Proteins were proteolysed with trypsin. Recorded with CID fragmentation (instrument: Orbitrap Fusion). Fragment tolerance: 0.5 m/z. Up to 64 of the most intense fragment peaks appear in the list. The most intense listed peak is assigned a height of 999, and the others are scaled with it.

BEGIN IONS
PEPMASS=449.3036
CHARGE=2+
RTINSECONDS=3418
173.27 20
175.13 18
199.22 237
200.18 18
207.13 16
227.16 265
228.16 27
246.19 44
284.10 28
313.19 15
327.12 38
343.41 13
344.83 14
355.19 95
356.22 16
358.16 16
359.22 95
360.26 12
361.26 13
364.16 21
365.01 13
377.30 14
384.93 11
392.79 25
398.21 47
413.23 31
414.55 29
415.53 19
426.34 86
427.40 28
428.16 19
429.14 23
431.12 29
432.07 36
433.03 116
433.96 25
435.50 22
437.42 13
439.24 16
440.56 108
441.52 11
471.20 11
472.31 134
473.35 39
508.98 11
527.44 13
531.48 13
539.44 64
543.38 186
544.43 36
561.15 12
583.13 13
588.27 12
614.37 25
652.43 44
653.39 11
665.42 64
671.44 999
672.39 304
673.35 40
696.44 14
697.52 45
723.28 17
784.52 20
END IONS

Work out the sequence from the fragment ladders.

The precursor at m/z 449.3036, charge 2+, has a neutral mass of 896.593 Da.

We read the y series from the C-terminus, starting from water plus a proton (19.018):
y2 246.19: +227.17 = a mass that would fit A + R, or K/Q + V, or L/I + N
y3 359.22: +113.03 = L/I
y4 472.31: +113.09 = L/I
y5 543.38: +71.07 = A
y6 614.37: +70.99 = A
y7 671.44: +57.07 = G
y8 784.52: +113.08 = L/I
Between the last y ion and the whole peptide (MH+): 113.08 = L/I

Series: b; read from: N-terminus; start: a proton (1.007):
b2 227.16: +226.15 = a mass that would fit E + P, or L/I + L/I
b3 284.10: +56.94 = G
b4 355.19: +71.09 = A
b5 426.34: +71.15 = A
b6 539.44: +113.10 = L/I
b7 652.43: +112.99 = L/I
Step from the final b ion to the whole peptide (MH+ - H2O): 227.16 = a mass that would fit A + R, or K/Q + V, or L/I + N

Putting the steps together: LLGAALL(227.17 Da). This is not a full sequence. Each L may be isoleucine.

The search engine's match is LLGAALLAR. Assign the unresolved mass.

AR accounts for the 227.17 gap (calc. 227.138).
The whole peptide comes to 896.581 Da, against 896.593 measured.

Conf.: 99%
Marked peaks: 671.44 is y7, 672.39 is y7 M+1, 227.16 is b2, 199.22 is a2, 543.38 is y5, 472.31 is y4, 440.56 is prec-H2O++, 359.22 is y3, 355.19 is b4, 426.34 is b5, 539.44 is b6, 652.43 is b7, 246.19 is y2, 473.35 is y4 M+1, 544.43 is y5 M+1, 427.40 is b5 M+1, 284.10 is b3, 392.79 is y8++, 614.37 is y6, 784.52 is y8, 356.22 is b4 M+1, 360.26 is y3 M+1